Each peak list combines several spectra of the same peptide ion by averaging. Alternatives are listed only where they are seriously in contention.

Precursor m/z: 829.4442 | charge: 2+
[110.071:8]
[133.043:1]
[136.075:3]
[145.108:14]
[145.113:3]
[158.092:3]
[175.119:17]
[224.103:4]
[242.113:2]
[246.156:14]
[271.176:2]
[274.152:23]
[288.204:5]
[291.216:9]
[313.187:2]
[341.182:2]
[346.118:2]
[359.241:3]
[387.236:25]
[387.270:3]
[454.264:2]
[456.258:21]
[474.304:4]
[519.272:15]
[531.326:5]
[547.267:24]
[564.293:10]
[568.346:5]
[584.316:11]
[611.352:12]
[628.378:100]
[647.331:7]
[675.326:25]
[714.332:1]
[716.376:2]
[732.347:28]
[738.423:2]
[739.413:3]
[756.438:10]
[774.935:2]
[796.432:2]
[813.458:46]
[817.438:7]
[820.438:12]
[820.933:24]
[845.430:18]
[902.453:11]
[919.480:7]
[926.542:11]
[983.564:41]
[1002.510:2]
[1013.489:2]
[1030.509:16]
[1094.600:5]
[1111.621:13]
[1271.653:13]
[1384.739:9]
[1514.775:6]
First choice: (+144.10)-ELC(+57.02)QGLGQPGSVLR
Confidence: near certain
Alternative assignments: nothing close
PTMs: an iTRAQ 4-plex tag on the N-terminus and carbamidomethylation on C3
Molecular formula: C67[13C]3H120N21[15N]O22S
Explained intensity: 85%
Bonds covered: 13 of 13
Order not shown by the fragments: none
Ions assigned: y1 175.119; y2 288.204; y3 387.270; y4 474.304; y5 531.326; y6 628.378; y7 756.438; y8 813.458; y9 926.542; y10 983.564; y11 1111.621; y13 1384.739; b1 274.152; b2 387.236; b3 547.267; b4 675.326; b5 732.347; b6 845.430; b7 902.453; b8 1030.509; y1-NH3 158.092; y2-NH3 271.176; y6-NH3 611.352; y7-H2O 738.423; y7-NH3 739.413; y8-NH3 796.432; y11-NH3 1094.600; b5-H2O 714.332; b8-NH3 1013.489; a1 246.156; a2 359.241; a3 519.272; a4 647.331; a6 817.438; a8 1002.510; p-H2O++ 820.438; p-NH3++ 820.933; internal PGS-H2O 224.103; internal PGS 242.113; internal PGSV 341.182; internal C(+57.02)QG 346.118; internal PGSVL 454.264; imm C(cam) 133.043; whole tag 145.108

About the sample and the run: Sampled organism(s): Plasmodium falciparum. Fragmentation | HCD.